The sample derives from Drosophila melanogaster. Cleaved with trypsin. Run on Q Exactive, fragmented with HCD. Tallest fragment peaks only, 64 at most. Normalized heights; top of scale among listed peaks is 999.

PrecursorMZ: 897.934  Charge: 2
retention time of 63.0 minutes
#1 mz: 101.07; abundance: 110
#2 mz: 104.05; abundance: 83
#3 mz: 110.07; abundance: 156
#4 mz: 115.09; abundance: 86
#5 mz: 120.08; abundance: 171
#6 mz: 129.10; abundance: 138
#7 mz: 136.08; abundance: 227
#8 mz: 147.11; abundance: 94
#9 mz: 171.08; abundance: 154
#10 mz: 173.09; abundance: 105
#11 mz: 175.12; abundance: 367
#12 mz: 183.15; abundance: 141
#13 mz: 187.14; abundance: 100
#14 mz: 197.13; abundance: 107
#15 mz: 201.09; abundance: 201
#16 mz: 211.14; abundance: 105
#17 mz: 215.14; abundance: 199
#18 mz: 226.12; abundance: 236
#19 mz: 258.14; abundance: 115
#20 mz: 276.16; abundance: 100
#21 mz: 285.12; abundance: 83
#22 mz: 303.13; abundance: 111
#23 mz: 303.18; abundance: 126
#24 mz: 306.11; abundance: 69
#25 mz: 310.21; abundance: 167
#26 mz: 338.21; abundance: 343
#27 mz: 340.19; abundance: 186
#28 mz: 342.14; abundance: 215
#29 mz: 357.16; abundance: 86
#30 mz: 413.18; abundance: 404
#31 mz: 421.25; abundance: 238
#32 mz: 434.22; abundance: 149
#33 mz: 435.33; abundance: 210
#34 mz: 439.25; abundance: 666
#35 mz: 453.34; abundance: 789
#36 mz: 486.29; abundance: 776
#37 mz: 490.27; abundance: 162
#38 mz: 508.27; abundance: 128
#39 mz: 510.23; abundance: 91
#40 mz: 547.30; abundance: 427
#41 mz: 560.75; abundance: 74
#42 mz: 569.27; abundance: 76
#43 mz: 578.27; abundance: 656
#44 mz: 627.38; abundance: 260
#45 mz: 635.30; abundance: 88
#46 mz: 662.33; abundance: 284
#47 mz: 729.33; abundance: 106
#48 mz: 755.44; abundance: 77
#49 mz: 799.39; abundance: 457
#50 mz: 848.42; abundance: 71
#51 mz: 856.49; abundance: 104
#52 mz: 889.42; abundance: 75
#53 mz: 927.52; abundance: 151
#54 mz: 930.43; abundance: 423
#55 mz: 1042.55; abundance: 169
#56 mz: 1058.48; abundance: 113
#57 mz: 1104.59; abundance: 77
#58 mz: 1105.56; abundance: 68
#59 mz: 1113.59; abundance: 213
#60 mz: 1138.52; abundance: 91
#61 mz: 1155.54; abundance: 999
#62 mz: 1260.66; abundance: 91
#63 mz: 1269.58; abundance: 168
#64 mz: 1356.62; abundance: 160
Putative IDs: {"[Gln->pyro-Glu]-QLITSNPQMHDLMQR": "99%"}
PTMs: cyclisation to pyroglutamate on the N-terminus
Elemental formula: C75H123N23O24S2
Monoisotopic mass: 1793.8553 Da
Intensity explained: 56%
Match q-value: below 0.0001
Order not fixed by the main ion series: Q1-I3
Peak identities: {"Q immonium": 101.07, "M immonium": 104.05, "H immonium": 110.07, "y1": 175.12, "int(IT-28)": 187.14, "a2": 197.13, "int(IT)": 215.14, "int(PQ)": 226.12, "int(TSN-18)": 285.12, "int(TSN)": 303.13, "y2": 303.18, "a3": 310.21, "b3": 338.21, "int(PQM)": 357.16, "b4-18": 421.25, "y3": 434.22, "b4": 439.25, "b5-18": 508.27, "y4": 547.30, "y9-18^2": 569.27, "y9^2": 578.27, "y10^2": 635.30, "y5": 662.33, "y12^2": 729.33, "y6": 799.39, "b8-17": 848.42, "parent-17^2": 889.42, "y7": 930.43, "y8": 1058.48, "y9": 1155.54, "y10": 1269.58, "y11": 1356.62}